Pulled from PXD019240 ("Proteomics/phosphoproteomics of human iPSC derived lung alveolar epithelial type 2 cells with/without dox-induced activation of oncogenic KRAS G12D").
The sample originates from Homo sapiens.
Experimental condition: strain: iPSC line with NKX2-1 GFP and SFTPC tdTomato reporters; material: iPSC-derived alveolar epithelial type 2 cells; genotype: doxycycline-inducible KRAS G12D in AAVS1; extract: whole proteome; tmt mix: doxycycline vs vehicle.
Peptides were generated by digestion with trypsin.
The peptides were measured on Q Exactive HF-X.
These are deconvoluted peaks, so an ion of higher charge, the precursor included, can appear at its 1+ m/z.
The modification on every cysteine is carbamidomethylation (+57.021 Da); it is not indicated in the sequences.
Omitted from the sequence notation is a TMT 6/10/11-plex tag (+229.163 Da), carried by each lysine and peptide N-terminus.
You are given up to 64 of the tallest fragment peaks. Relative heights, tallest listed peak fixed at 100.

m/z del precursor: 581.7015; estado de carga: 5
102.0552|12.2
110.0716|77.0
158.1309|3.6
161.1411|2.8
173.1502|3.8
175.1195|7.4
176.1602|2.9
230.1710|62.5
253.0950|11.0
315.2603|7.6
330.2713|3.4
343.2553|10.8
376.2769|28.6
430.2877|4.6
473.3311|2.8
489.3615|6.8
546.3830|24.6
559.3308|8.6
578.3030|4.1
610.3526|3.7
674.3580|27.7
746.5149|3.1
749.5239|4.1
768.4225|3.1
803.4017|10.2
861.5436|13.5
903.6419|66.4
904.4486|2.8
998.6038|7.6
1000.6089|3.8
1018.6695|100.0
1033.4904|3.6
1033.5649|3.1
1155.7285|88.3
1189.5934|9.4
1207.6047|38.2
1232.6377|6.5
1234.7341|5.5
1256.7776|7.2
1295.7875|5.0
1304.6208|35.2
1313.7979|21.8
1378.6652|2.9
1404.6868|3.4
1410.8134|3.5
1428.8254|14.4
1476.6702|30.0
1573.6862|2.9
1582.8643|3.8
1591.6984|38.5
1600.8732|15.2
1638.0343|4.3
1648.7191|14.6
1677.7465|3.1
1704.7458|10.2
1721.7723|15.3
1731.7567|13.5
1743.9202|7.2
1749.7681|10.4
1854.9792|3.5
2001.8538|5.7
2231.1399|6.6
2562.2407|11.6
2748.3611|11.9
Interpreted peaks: y1 +K (376.2769) | y2 +L (489.3615) | y3 +G (546.3830) | y4 +K (903.6419) | y5 +D (1018.6695) | y6 +H (1155.7285) | y7 +T (1256.7776) | y8 +G (1313.7979) | y9 +D (1428.8254) | y11 +GD (1600.8732) | y16 (2231.1399) | y19 +SED (2562.2407) | b1 +I (343.2553) | b2 +S (430.2877) | b3 +E (559.3308) | b4 +D (674.3580) | b5 +E (803.4017) | b6 +T (904.4486) | b7 +E (1033.4904) | b8 +R (1189.5934) | b9 +N(+0.98) (1304.6208) | b11 +GD (1476.6702) | b12 +D (1591.6984) | b13 +G (1648.7191) | b14 +T (1749.7681) | b16 +HD (2001.8538) | y8-H2O (1295.7875) | y9-H2O (1410.8134) | y11-H2O (1582.8643) | y13-NH3 (1854.9792) | b12-H2O (1573.6862) | b14-H2O (1731.7567) | a1 (315.2603) | a14 (1721.7723) | prec-NH3(5+) (578.3030) | internal-HD (253.0950) | internal-HDK (610.3526) | immonium E (102.0552) | immonium H (110.0716) | intact tag (230.1710)
First choice: ISEDETERN(+0.98)GDDGTHDKGLK, 98%
Modifications: deamidation on N9 | Elemental formula: C112[13C]12H201N30[15N]3O46 | Calculated mass: 2903.4717 Da | Precursor error: -0.2 ppm | Intensity explained: 84% | Bond coverage: 18 of 19 | Protein: Apoptotic chromatin condensation inducer in the nucleus (ACIN1, Q9UKV3) | Residues: 897-916